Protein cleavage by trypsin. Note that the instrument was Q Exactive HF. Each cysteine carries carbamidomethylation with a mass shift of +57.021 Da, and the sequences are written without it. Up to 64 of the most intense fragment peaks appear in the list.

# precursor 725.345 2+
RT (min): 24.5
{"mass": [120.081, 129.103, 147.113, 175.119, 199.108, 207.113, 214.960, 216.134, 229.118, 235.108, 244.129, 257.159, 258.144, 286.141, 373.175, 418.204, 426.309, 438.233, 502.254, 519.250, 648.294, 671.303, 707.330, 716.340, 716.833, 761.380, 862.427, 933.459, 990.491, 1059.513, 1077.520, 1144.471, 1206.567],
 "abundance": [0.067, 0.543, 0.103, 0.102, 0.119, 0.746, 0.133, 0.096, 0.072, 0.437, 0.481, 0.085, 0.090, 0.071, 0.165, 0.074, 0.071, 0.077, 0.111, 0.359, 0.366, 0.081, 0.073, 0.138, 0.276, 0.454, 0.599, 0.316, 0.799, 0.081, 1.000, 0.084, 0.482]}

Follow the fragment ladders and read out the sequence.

With a charge of 2+, the precursor at m/z 725.345 amounts to 1448.675 Da as a neutral molecule.

y ladder (C-terminus first), start = water + proton (19.018):
y1 175.119: +156.101 = R
y? 418.204: +243.085 = a gap that could be D + Q, or E + N, or G + W
y? 519.250: +101.046 = T
y? 648.294: +129.044 = E
y? 761.380: +113.086 = L/I
y? 862.427: +101.047 = T
y? 933.459: +71.032 = A
y? 990.491: +57.032 = G
y? 1077.520: +87.029 = S
From the last y ion up to MH+: 372.16 = perhaps W + W

We read the b series from the N-terminus, starting from a proton (1.007):
b? 258.144: +257.137 = a gap that could be E + K, or R + T
b? 373.175: +115.031 = D

Sequence with mass gaps: [257.137]DSGATLET[243.085]R. L is written for L/I.

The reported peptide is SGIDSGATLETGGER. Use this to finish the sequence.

Gap 257.137 -> SGI (257.138)
Gap 243.085 -> GGE (243.086)
Peptide mass: 1448.674 Da (calculated).

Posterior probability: 0.99
Ions assigned: 175.119 (y1) | 418.204 (y4) | 519.250 (y5) | 648.294 (y6) | 761.380 (y7) | 862.427 (y8) | 933.459 (y9) | 990.491 (y10) | 1077.520 (y11) | 258.144 (b3) | 373.175 (b4) | 1059.513 (y11-H2O) | 671.303 (b8-H2O) | 716.340 (precursor-H2O²⁺) | 716.833 (precursor-NH3²⁺) | 229.118 (internal-ID) | 286.141 (internal-GID)